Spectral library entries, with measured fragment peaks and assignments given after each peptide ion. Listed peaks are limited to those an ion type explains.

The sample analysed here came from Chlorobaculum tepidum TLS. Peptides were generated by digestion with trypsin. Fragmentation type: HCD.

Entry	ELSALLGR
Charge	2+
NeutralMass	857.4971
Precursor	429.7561
m/z (Th)	RelativeIntensity	annotation
185.128	46	internal AL
201.124	47	internal LS
215.114	96	y2-17
215.139	704	a2
225.123	112	b2-18
232.140	328	y2
243.134	78	b2
254.149	30	internal LSA-18
272.160	129	internal LSA
312.156	164	b3-18
328.199	78	y3-17
345.224	577	y3
383.192	87	b4-18
458.308	573	y4
529.346	265	y5
616.378	1000	y6
729.463	50	y7
END
P(correct): 99%

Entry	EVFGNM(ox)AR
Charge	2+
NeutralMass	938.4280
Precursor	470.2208
m/z (Th)	RelativeIntensity	annotation
201.123	960	a2
205.097	90	internal FG
211.107	123	b2-18
229.118	132	b2
246.155	116	y2
329.194	57	y3-64
356.165	133	y6^2+
393.191	61	y3
443.235	162	y4-64
500.257	616	y5-64
507.235	159	y4
547.229	67	y5-17
564.256	826	y5
647.326	1000	y6-64
711.323	512	y6
END
P(correct): 99%